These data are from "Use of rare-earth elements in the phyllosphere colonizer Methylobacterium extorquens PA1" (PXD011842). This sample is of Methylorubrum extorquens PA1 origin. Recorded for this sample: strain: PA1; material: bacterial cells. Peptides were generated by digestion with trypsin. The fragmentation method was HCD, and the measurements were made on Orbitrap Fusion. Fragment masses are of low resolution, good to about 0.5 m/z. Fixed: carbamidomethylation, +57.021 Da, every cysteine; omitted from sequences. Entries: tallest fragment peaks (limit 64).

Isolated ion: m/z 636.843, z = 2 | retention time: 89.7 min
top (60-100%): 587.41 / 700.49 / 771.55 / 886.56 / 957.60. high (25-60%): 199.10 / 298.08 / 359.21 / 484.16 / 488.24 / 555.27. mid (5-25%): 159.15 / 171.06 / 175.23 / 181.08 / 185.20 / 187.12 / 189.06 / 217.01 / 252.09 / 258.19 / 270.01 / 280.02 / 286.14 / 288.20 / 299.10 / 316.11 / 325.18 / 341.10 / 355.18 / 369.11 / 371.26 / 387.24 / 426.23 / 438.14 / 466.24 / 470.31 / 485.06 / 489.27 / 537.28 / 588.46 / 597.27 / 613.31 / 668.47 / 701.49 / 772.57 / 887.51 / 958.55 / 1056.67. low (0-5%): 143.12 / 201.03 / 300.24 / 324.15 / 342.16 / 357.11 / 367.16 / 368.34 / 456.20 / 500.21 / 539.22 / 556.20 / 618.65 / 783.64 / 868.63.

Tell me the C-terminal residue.
Residue: arginine (R).

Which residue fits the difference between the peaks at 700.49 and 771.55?
That is a gap of 71.06, so it matches alanine (A) (residue mass 71.04).

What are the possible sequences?
ESVADALVEALR
ID confidence: 0.99
Runners-up: -

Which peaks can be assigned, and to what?
175.23 is y1, 488.24 is y4, 587.41 is y5, 700.49 is y6, 771.55 is y7, 886.56 is y8, 957.60 is y9, 1056.67 is y10, 217.01 is b2, 316.11 is b3, 387.24 is b4, 868.63 is y8-18, 199.10 is b2-18, 369.11 is b4-18, 484.16 is b5-18, 555.27 is b6-18, 668.47 is b7-18, 189.06 is a2, 288.20 is a3 or y2, 359.21 is y3 or a4, 485.06 is b5-18 iso1, 489.27 is y4 iso1, 556.20 is b6-18 iso1, 588.46 is y5 iso1, 701.49 is y6 iso1, 772.57 is y7 iso1, 887.51 is y8 iso1, 958.55 is y9 iso1